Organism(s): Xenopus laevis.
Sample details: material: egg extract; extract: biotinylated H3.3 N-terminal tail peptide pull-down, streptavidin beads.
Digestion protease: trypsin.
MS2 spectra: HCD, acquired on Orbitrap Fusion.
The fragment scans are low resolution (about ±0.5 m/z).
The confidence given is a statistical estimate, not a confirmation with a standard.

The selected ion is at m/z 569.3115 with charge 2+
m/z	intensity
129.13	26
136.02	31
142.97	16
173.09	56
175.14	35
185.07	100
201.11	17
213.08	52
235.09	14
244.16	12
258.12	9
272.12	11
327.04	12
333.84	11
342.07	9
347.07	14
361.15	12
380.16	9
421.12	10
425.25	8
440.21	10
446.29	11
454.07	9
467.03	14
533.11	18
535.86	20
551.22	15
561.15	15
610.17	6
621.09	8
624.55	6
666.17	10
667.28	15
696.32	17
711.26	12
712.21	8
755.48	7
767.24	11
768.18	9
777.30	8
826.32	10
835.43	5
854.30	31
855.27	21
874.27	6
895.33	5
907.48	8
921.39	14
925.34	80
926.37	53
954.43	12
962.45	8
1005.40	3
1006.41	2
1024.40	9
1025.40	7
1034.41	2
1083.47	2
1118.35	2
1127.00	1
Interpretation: LVASAYSVAEK (prob. 99%)
Mods: none; Theoretical neutral mass: 1136.6077 Da; Explained intensity: 48%; Bond coverage: 8 of 10; Observed mass: 1136.608 Da
Fragment annotation:
y3: 347.07
y4: 446.29
y5: 533.11
y6: 696.32
y7: 767.24
y8: 854.30
y9: 925.34
y10: 1024.40
b2: 213.08
y9-H2O: 907.48
a2: 185.07
y2-H2O or y5-H2O 2+: 258.12
immonium Y: 136.02
y8 isotope: 855.27
y9 isotope: 926.37
y10 isotope: 1025.40